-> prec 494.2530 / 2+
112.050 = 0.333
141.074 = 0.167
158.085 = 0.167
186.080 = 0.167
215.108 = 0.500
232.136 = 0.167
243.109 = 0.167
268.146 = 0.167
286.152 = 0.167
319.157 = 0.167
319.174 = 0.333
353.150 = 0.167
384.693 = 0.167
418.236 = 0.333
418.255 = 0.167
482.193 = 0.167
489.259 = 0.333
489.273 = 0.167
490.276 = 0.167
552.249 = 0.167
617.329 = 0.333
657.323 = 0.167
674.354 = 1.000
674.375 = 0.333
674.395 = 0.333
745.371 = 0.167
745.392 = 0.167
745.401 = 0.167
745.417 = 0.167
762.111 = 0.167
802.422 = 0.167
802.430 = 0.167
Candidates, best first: {"GGAGAGQAVSGR": "99%"}
Modifications: none | Molecular formula: C38H66N16O15 | Bonds covered: 8 of 11 | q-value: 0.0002 | Protein: RRM domain-containing protein (CHLRE_02g093975v5, A0A2K3E1C6) | Observed mass: 986.491 Da | Residues whose order the peaks leave open: G1-A3, G11-R12
Fragment assignments: 232.14 y(2) | 319.17 y(3) | 418.24 y(4) | 489.27 y(5) | 617.33 y(6) | 674.35 y(7) | 745.39 y(8) | 802.42 y(9) | 243.11 b(4) | 657.32 y(7)-NH3 | 353.15 b(6)-H2O | 482.19 b(7)-NH3 | 552.25 b(8)-H2O

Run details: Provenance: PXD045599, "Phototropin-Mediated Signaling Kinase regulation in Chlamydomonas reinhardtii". Sample source (organism): Chlamydomonas reinhardtii. Phosphoproteomics of Chlamydomonas reinhardtii wild type and phototropin mutant cells to find kinases in the phototropin signaling pathway. Cells were dark acclimated and then exposed to blue light. Enzymatic digestion was performed using trypsin. Spectrometer: TripleTOF 5600.